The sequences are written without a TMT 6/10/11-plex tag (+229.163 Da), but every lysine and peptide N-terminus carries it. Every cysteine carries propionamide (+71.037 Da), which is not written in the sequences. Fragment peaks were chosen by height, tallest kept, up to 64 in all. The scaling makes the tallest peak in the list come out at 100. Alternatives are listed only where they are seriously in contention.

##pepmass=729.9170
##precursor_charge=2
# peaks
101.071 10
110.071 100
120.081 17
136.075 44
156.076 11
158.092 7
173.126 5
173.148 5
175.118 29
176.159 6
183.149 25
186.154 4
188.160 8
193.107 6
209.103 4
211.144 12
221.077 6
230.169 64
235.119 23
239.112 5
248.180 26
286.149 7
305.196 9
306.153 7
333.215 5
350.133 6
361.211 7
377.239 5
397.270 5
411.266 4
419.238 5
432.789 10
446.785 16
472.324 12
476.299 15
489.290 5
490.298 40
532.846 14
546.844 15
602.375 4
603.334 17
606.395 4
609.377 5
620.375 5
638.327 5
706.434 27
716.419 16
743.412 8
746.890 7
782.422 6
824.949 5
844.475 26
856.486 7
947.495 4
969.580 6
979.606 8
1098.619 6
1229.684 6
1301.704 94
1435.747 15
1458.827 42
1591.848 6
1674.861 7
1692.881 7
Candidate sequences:
1. MELLQIAQQR | 0.90
Modifications: only the fixed ones | Monoisotopic mass: 1457.8227 Da | Mass error: -2.2 ppm | Explained intensity: 27% | Bonds covered: 6 of 9 | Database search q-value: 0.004 | Species: Mus musculus | Observed mass: 1457.819 Da | Order not fixed by the main ion series: I6-Q9
Explained peaks: {"101.07": "imm(Q)", "158.09": "y1-NH3", "175.12": "y1", "230.17": "cleaved tag", "286.15": "y2-NH3", "333.22": "a1", "361.21": "b1", "603.33": "b3", "716.42": "b4", "743.41": "y6", "844.48": "b5", "969.58": "y8", "1098.62": "y9", "1458.83": "prec"}

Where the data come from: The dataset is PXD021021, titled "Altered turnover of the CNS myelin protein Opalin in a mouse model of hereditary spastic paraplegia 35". The sample derives from Mus musculus. Sample conditions: material: brain myelin; mixed conditions: wild type and FA2H knockout at 6, 13 and 17 months. The proteins were cleaved with trypsin. For these measurements the instrument was LTQ Orbitrap Velos. These are deconvoluted peaks, so an ion of higher charge, the precursor included, can appear at its 1+ m/z.